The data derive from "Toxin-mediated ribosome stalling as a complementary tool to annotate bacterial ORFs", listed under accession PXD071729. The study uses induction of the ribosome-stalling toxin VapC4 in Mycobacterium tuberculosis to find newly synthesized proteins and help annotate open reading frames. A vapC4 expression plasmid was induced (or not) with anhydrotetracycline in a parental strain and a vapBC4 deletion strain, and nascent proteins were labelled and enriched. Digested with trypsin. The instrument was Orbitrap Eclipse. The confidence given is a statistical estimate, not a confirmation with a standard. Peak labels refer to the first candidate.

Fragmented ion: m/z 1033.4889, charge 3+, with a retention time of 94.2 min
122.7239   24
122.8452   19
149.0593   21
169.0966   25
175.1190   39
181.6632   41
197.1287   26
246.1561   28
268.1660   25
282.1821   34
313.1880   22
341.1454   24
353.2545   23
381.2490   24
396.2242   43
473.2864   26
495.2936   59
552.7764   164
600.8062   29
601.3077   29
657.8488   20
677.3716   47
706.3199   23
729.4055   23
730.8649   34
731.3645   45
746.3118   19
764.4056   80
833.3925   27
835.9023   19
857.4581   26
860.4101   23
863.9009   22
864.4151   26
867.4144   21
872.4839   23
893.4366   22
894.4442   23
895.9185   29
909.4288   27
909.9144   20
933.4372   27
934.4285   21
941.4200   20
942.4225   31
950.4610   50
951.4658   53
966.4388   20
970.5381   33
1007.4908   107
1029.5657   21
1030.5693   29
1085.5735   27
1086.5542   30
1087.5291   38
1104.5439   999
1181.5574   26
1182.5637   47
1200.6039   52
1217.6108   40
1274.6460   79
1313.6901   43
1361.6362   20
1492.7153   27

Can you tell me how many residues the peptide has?
Residue count: 29.

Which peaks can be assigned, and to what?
{"175.1190": "y(1)", "246.1561": "y(2)", "473.2864": "y(4)", "677.3716": "y(6)", "764.4056": "y(7)", "950.4610": "y(9)", "1007.4908": "y(10)", "1104.5439": "y(11)", "552.7764": "y(11)++", "1274.6460": "y(13)", "197.1287": "b(2)", "268.1660": "b(3)", "381.2490": "b(4)", "495.2936": "b(5)", "729.4055": "b(7)", "857.4581": "b(8)", "970.5381": "b(9)", "1085.5735": "b(10)", "1200.6039": "b(11)", "600.8062": "b(11)++", "1313.6901": "b(12)", "730.8649": "b(13)++", "941.4200": "b(17)++", "933.4372": "y(9)-NH3", "353.2545": "a(4)", "169.0966": "internal PA", "282.1821": "internal PAL", "341.1454": "internal PGGE", "396.2242": "internal PALN", "706.3199": "internal PHQIDD", "601.3077": "b(11)++ isotope", "731.3645": "b(13)++ isotope", "951.4658": "y(9) isotope"}

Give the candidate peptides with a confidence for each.
VPALNPHQIDDLM[Oxidation]M[Oxidation]GC[Carbamidomethyl]GLPGGESGFNIAR (confident)

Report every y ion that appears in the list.
y1, y2, y4, y6, y7, y9, y10, y11 and y13.

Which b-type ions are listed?
b2, b3, b4, b5, b7, b8, b9, b10, b11, b12, b13 and b17.

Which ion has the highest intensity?
The signal at m/z 1104.5439 corresponds to y(11), namely the last 11 residues (PGGESGFNIAR), charge 1+.

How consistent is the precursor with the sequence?
Error +0.9 ppm vs. calculated m/z 1033.4879.